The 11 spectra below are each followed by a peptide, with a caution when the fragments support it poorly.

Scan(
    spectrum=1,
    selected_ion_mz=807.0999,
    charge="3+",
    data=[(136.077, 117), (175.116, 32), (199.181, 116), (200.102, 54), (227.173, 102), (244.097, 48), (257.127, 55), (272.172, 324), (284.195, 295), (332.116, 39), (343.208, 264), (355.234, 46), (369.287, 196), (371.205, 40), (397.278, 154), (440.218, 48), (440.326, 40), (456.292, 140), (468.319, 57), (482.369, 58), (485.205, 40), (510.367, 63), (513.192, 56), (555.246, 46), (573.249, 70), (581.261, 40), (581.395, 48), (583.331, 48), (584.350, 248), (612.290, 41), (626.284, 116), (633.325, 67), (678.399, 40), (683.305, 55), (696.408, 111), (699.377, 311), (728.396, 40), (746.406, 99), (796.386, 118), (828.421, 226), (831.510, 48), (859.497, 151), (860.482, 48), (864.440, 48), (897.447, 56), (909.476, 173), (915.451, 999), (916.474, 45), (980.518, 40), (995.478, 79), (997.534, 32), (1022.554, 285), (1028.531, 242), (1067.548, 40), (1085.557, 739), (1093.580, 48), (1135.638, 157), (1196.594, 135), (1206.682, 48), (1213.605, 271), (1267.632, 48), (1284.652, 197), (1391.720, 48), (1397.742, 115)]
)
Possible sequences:
* ILGLIADYYIAQGLSEDQLAPR (secure, 99%)
Marked peaks: y1 = 175.116 | y2 = 272.172 | y3 = 343.208 | y4 = 456.292 | y5 = 584.350 | y6 = 699.377 | y7 = 828.421 | y8 = 915.451 | y9 = 1028.531 | y10 = 1085.557 | y11 = 1213.605 | y12 = 1284.652 | y13 = 1397.742 | b2 = 227.173 | b3 = 284.195 | b4 = 397.278 | b5 = 510.367 | b6 = 581.395 | b8 = 859.497 | b9 = 1022.554 | b10 = 1135.638 | b11 = 1206.682 | y8-H2O = 897.447 | y10-H2O = 1067.548 | y11-NH3 = 1196.594 | y12-NH3 = 1267.632 | a2 = 199.181 | a4 = 369.287 | a5 = 482.369 | internal AQ = 200.102 | internal GLIA = 355.234 | internal YYI = 440.218 | internal DYYI = 555.246 | imm(Y) = 136.077

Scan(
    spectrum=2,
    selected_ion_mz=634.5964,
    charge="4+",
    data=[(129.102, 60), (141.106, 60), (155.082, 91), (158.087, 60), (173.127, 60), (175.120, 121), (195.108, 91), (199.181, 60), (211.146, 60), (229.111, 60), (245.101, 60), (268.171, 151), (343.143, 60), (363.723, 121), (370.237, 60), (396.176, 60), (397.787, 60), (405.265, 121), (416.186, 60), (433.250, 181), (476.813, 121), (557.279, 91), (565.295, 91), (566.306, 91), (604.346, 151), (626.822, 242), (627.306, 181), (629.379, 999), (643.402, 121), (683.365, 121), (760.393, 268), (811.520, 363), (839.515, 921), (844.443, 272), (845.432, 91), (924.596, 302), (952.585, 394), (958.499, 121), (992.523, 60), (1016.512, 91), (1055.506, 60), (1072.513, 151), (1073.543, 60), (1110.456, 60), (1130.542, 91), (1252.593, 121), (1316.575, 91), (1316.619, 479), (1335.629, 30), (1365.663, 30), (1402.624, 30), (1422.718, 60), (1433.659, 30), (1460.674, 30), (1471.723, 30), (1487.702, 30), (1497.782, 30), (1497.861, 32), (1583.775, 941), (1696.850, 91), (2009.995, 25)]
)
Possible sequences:
* YRIPVPILPGLPM[Oxidation]NNHGNYVVR (probable, 90%)
Marked peaks: y1 = 175.120 | y7 = 844.443 | y8 = 958.499 | y9 = 1072.513 | y11 = 1316.619 | y14 = 1583.775 | y15 = 1696.850 | b3 = 433.250 | b5 = 629.379 | b6 2+ = 363.723 | b7 = 839.515 | b8 = 952.585 | y9-NH3 = 1055.506 | y13-CH4SO = 1422.718 | b19-NH3 2+ = 1073.543 | a3 = 405.265 | a7 = 811.520 | internal PG = 155.082 | internal IP = 211.146

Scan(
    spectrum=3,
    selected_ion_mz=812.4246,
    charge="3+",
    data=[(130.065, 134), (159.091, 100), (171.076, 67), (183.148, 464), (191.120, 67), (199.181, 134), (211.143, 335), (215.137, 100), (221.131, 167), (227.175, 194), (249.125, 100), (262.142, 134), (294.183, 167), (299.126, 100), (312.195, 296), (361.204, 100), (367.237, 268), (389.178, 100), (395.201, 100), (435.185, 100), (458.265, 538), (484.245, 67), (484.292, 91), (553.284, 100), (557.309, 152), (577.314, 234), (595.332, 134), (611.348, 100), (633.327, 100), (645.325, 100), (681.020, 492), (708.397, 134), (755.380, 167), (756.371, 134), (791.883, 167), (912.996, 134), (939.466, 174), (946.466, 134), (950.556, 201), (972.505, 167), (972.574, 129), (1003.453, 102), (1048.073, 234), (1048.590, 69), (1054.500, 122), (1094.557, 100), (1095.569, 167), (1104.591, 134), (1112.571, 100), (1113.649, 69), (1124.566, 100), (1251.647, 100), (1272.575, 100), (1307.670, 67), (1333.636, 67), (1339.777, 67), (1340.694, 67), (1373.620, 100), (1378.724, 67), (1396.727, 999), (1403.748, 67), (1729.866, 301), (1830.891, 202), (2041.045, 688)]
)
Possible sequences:
* [Gln->pyro-Glu]-QGLLPLTFADPADYNKIHPVDK (secure, 99%)
Marked peaks: y2 = 262.142 | y3 = 361.204 | y4 = 458.265 | y6 = 708.397 | y8 = 950.556 | y9 2+ = 557.309 | y12 = 1396.727 | y13 2+ = 756.371 | y14 2+ = 791.883 | y15 = 1729.866 | y16 = 1830.891 | y17 2+ = 972.505 | y18 = 2041.045 | y5-H2O = 577.314 | y12-H2O = 1378.724 | internal PLT-H2O = 294.183 | internal PLT = 312.195 | internal TFAD = 435.185 | internal PLTFAD = 645.325

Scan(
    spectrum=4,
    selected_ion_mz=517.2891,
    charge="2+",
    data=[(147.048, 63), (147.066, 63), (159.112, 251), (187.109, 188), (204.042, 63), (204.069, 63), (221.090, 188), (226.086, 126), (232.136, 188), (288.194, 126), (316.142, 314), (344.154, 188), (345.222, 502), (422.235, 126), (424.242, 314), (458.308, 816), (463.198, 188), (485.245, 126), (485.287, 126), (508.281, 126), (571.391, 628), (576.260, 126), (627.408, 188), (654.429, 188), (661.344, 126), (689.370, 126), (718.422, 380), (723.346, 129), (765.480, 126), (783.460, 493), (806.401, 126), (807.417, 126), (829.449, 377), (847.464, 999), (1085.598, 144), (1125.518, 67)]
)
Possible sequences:
* SVEM[Oxidation]LILGR (secure, 99%)
Marked peaks: y2 = 232.136 | y3 = 345.222 | y4 = 458.308 | y5 = 571.391 | y6 = 718.422 | y7 = 847.464 | y7 2+ = 424.242 | b2 = 187.109 | b3 = 316.142 | b5 = 576.260 | y6-CH4SO = 654.429 | y7-H2O = 829.449 | a2 = 159.112 | p-CH4SO 2+ = 485.287 | p-H2O 2+ = 508.281

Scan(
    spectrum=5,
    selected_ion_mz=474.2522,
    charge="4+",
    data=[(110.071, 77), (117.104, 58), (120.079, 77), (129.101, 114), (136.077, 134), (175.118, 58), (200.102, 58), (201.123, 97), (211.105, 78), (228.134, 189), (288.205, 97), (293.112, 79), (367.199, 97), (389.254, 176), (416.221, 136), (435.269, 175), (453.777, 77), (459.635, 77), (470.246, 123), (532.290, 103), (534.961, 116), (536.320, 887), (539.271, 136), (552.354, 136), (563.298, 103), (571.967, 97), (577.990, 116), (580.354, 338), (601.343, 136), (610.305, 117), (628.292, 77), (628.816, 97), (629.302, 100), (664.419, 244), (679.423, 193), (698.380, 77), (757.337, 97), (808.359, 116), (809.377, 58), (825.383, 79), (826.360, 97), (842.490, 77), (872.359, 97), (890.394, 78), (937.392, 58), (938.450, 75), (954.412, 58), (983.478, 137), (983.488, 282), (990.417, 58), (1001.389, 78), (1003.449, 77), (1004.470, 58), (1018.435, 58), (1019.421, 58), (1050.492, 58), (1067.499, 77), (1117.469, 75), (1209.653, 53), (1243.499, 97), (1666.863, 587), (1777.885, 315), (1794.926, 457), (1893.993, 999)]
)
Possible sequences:
* VQNIRDM[Oxidation]DELKTFLR (secure, 99%)
Marked peaks: y1 = 175.118 | y2 = 288.205 | y3 = 435.269 | y4 = 536.320 | y5 = 664.419 | y6 2+ = 389.254 | y7 2+ = 453.777 | y13 = 1666.863 | y14 = 1794.926 | b2 = 228.134 | y14-NH3 = 1777.885 | b2-NH3 = 211.105 | p = 1893.993 | imm(F) = 120.079

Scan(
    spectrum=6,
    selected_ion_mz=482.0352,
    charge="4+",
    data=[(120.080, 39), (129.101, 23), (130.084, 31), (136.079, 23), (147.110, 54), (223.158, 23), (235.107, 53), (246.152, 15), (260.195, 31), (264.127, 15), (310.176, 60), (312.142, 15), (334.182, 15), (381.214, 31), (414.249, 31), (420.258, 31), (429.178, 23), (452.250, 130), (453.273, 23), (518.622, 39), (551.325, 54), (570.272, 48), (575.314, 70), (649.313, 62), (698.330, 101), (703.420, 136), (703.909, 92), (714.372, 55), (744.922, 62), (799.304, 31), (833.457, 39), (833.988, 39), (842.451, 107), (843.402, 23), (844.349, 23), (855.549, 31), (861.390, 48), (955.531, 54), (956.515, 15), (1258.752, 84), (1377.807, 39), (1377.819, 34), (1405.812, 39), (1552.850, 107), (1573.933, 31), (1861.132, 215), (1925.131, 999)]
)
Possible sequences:
* HLRPVIRPTTSFM[Oxidation]IIK (probable, 90%)
Marked peaks: y1 = 147.110 | y2 = 260.195 | y8 = 956.515 | b11 = 1258.752 | b11 3+ = 420.258 | b12 = 1405.812 | b12 2+ = 703.420 | b13 = 1552.850 | b14 2+ = 833.457 | y1-NH3 = 130.084 | a2 = 223.158 | a12 = 1377.819 | p = 1925.131 | imm(F) = 120.080

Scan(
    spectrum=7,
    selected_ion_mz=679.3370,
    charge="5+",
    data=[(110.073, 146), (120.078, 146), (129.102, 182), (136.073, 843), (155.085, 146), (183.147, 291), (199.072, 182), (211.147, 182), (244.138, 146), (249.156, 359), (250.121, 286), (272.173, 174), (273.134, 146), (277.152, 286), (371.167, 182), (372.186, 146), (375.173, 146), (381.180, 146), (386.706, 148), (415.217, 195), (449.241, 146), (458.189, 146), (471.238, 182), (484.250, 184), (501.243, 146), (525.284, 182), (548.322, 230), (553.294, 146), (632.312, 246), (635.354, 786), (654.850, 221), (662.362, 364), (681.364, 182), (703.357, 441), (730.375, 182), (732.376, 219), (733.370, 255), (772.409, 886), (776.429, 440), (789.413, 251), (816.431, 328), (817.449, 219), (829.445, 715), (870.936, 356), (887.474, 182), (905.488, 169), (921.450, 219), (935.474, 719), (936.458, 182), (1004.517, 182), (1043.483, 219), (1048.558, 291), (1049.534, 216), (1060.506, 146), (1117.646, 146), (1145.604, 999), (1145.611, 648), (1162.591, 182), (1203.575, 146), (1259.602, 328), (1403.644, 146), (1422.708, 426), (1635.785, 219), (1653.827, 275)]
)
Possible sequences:
* IYDKTEKPC[Carbamidomethyl]LLSEYTENYPLYHSYLPR (secure, 99%)
Marked peaks: y2 = 272.173 | y4 = 548.322 | y5 = 635.354 | y6 = 772.409 | y6 2+ = 386.706 | y7 = 935.474 | y8 = 1048.558 | y9 = 1145.611 | y10 2+ = 654.850 | y11 = 1422.708 | b2 = 277.152 | b11 2+ = 681.364 | b13 2+ = 789.413 | b14 2+ = 870.936 | b15 2+ = 921.450 | y11-NH3 2+ = 703.357 | y13-NH3 = 1635.785 | a2 = 249.156 | internal LYHS = 501.243 | imm(H) = 110.073 | imm(Y) = 136.073

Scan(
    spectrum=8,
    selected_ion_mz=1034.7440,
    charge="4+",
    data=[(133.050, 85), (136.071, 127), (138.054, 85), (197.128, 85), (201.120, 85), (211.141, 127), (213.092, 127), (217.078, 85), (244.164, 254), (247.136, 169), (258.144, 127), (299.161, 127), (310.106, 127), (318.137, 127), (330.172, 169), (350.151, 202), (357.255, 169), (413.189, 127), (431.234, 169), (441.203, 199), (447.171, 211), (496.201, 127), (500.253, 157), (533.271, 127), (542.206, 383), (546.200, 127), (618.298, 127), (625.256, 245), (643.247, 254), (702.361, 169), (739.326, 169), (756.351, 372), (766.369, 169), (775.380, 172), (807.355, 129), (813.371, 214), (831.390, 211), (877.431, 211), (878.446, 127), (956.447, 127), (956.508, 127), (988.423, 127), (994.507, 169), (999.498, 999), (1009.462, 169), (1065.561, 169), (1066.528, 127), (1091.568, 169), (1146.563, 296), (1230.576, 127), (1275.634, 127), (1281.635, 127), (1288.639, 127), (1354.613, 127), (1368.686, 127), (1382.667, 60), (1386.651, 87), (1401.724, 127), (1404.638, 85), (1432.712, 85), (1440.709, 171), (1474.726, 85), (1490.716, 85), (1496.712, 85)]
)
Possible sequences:
* TESEILEATPWLYHSPLATDIDYSQEFPAEDETLPK (uncertain, 60%)
* something else (uncertain, 40%)
Marked peaks: y2 = 244.164 | y3 = 357.255 | y6 = 702.361 | y9 = 999.498 | y9 2+ = 500.253 | y10 = 1146.563 | y11 = 1275.634 | y13 = 1490.716 | b4 = 447.171 | y12-NH3 = 1386.651 | b9-H2O = 956.447 | internal PAEDE = 542.206

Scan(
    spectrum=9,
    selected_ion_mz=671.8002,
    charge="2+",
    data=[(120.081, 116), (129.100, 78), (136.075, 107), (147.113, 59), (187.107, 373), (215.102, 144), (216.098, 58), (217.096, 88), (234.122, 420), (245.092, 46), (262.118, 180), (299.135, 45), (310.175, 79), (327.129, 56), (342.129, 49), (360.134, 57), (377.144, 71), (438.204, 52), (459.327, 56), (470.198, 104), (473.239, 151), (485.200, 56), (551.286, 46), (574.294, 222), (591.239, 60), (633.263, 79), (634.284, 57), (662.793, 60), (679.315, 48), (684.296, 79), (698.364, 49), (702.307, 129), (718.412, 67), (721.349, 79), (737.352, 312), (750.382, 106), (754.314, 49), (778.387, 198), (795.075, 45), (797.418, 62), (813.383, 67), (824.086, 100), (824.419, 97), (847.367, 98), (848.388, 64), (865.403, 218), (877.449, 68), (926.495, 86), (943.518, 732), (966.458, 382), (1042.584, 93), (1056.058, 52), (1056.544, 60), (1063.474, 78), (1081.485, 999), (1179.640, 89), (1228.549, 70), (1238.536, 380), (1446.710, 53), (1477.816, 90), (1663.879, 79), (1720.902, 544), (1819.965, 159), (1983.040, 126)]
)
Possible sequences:
* NFDTQYTYYK (secure, 99%)
Marked peaks: y1 = 147.113 | y2 = 310.175 | y3 = 473.239 | y4 = 574.294 | y5 = 737.352 | y6 = 865.403 | y7 = 966.458 | y8 = 1081.485 | y9 = 1228.549 | b2 = 262.118 | b3 = 377.144 | y6-NH3 = 848.388 | y8-H2O = 1063.474 | b2-NH3 = 245.092 | a2 = 234.122 | p-H2O 2+ = 662.793 | imm(F) = 120.081 | imm(Y) = 136.075

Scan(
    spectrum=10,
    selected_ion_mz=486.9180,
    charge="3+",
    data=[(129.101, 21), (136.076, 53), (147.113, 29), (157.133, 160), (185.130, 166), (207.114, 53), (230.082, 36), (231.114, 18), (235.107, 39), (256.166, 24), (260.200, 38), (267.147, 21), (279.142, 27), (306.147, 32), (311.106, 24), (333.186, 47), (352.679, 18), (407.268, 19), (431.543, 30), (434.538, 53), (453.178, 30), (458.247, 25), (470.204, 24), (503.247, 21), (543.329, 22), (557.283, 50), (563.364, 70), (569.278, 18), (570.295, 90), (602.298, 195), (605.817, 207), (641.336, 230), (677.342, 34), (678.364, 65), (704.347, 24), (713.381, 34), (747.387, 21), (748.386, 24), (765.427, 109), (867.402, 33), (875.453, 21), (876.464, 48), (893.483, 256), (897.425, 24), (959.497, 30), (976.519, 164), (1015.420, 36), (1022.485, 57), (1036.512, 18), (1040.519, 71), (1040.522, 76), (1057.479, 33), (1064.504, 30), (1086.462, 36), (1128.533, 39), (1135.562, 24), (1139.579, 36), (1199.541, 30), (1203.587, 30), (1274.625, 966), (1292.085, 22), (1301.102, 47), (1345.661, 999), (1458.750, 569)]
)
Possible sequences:
* IAAYM[Oxidation]QSDRFLK (secure, 99%)
Marked peaks: y1 = 147.113 | y2 = 260.200 | y3 = 407.268 | y4 = 563.364 | y6 = 765.427 | y7 = 893.483 | y8 = 1040.519 | y9 = 1203.587 | y9 2+ = 602.298 | y10 = 1274.625 | y11 = 1345.661 | b2 = 185.130 | b3 = 256.166 | b10 = 1199.541 | y1-H2O = 129.101 | y6-NH3 = 748.386 | y7-NH3 = 876.464 | y8-CH4SO = 976.519 | y9-CH4SO 2+ = 570.295 | b10-CH4SO = 1135.562 | a2 = 157.133 | p = 1458.750 | internal AY-CO = 207.114 | internal AY = 235.107 | internal AAY = 306.147 | internal YM[Oxidation] = 311.106 | imm(Y) = 136.076

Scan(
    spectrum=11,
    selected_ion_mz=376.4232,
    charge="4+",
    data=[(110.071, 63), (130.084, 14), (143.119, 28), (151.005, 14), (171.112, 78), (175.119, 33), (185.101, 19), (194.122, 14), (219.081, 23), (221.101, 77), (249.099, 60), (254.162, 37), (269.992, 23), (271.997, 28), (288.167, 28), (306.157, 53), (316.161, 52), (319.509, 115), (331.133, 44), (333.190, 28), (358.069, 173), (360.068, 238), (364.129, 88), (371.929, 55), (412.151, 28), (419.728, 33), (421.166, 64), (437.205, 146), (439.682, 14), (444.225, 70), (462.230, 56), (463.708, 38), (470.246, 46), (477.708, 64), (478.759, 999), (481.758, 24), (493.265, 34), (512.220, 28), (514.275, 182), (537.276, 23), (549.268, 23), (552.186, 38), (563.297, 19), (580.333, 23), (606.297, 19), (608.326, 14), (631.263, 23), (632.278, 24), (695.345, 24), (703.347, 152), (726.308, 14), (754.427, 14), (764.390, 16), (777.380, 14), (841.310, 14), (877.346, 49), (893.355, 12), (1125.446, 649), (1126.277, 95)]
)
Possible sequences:
* NHC[Carbamidomethyl]EGKDLSEWK (probable, 90%)
Marked peaks: y2 = 333.190 | y3 = 462.230 | y4 = 549.268 | y6 = 777.380 | y8 2+ = 481.758 | b6 = 726.308 | b7 = 841.310 | b7 2+ = 421.166 | b8 2+ = 477.708 | y1-NH3 = 130.084 | y2-NH3 = 316.161 | y3-H2O = 444.225 | y9-H2O 2+ = 537.276 | b9-H2O 2+ = 512.220 | imm(H) = 110.071

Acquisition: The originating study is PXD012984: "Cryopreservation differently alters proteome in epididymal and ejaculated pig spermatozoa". Taxonomy: Sus scrofa domesticus. Cleaved with trypsin. Measured on TripleTOF 5600.